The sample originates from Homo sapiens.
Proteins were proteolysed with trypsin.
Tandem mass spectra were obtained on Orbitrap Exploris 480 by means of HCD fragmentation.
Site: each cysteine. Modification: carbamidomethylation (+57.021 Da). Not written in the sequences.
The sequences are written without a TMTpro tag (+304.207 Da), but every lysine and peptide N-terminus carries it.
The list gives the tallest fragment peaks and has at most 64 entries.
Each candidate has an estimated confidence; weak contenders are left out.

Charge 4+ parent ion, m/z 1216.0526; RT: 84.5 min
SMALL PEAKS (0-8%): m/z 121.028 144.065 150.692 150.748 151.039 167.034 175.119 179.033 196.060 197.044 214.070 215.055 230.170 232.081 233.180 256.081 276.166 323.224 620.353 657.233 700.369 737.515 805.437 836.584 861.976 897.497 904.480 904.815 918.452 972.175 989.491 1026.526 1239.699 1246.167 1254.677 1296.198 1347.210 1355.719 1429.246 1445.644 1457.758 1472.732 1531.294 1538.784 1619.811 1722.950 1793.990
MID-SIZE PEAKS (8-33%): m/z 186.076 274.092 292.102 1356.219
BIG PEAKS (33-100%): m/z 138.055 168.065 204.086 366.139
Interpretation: KVCQDCPLLAPLN(+2350.83)DTR with an M+2 precursor
Confidence: 90%
Runners-up: none in contention
Modifications: an N-glycan of composition HexNAc4Hex5Fuc1NeuAc2 on N13
Formula: C185[13C]14H330N32[15N]4O97S2
Matched intensity: 90%
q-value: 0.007
Protein: Alpha-2-HS-glycoprotein (AHSG, P02765)
Species: Homo sapiens
Labelled peaks:
mz,ion
138.055,HexNAc fragment oxonium
144.065,HexNAc fragment oxonium
168.065,HexNAc-2H2O oxonium
175.119,y1
186.076,HexNAc-H2O oxonium
204.086,HexNAc oxonium
274.092,NeuAc-H2O oxonium
276.166,y2
292.102,NeuAc oxonium
366.139,HexHexNAc oxonium
620.353,b5(2+)
657.233,HexHexNAcNeuAc oxonium
700.369,b6(2+)
737.515,b1
805.437,b8(2+)
836.584,b2
861.976,b9(2+)
897.497,b10(2+)
904.480,Y1(3+)
904.815,Y1(3+) 13C
972.175,Y2(3+)
1239.699,b5
1254.677,Y0(2+)
1356.219,Y1(2+)
1429.246,Y1+Fuc(2+)
1457.758,Y2(2+)
1538.784,Y3(2+)
1619.811,Y4(2+)
1722.950,b9
1793.990,b10